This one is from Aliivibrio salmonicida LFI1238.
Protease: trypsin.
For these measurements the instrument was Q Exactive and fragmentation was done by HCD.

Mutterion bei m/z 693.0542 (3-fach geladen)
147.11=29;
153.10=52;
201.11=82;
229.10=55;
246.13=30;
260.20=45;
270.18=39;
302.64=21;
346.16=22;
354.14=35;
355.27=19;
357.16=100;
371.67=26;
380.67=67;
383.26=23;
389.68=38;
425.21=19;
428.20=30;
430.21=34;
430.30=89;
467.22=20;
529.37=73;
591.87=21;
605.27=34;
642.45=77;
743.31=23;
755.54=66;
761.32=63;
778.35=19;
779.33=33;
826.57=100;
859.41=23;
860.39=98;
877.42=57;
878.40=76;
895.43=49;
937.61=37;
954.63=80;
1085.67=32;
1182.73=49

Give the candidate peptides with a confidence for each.
QGADLHSSVPMQALLVGLLK (0.99)

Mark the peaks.
147.11 y1 +K, 260.20 y2 +L, 430.30 y4 +GL, 529.37 y5 +V, 642.45 y6 +L, 755.54 y7 +L, 826.57 y8 +A, 954.63 y9 +Q, 1085.67 y10 +M, 1182.73 y11 +P, 591.87 y11^2, 895.43 b9, 355.27 y3-18, 937.61 y9-17, 354.14 b4-18, 467.22 b5-18, 605.27 b6-17, 302.64 b6-18^2, 346.16 b7-18^2, 778.35 b8-18, 779.33 b8-17, 389.68 b8-18^2, 877.42 b9-18, 878.40 b9-17, 201.11 internal PM-28, 229.10 internal PM, 270.18 internal LVG, 357.16 internal PMQ, 383.26 internal LLVG, 425.21 internal LHSS, 428.20 internal PMQA

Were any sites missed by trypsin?
There are none.

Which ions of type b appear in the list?
b9.

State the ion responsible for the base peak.
The annotation at m/z 826.57 is y8, which stands for the last 8 residues (ALLVGLLK), charge 1+.